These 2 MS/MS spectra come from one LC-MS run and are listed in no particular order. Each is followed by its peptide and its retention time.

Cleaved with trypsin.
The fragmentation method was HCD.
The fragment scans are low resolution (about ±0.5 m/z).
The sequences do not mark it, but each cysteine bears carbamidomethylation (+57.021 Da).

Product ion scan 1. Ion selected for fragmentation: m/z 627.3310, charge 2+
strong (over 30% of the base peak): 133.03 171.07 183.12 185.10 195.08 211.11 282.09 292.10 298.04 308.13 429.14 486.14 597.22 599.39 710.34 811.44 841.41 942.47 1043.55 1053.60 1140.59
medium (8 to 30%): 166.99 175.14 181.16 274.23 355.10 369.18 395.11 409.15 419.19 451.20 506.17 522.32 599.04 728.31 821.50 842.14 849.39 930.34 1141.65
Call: LPTTLELGHCI - 99%
Peak assignments: a2 (183.12); b2 (211.11); y2 (292.10); b4-H2O (395.11); y3 (429.14); y4 (486.14); y9++ (522.32); y5 (599.39); y6 (728.31); y7 (841.41); y8 (942.47); y9 (1043.55); y10 (1140.59); y10 iso1 (1141.65)
tR = 62.2 min

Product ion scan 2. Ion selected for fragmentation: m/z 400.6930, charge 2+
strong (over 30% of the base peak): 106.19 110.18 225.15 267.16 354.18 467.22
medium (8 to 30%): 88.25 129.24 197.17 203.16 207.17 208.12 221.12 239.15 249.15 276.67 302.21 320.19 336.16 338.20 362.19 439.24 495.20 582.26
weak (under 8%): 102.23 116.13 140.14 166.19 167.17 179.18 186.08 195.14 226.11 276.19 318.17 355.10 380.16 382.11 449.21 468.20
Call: ISHELDS - 95%
Peak assignments: y1 (106.19); immonium H (110.18); y2-H2O (203.16); y2 (221.12); b3-H2O (320.19); b3 (338.20); b4-H2O (449.21); b4 (467.22); b4 iso1 (468.20); y5-H2O (582.26)
tR = 22.7 min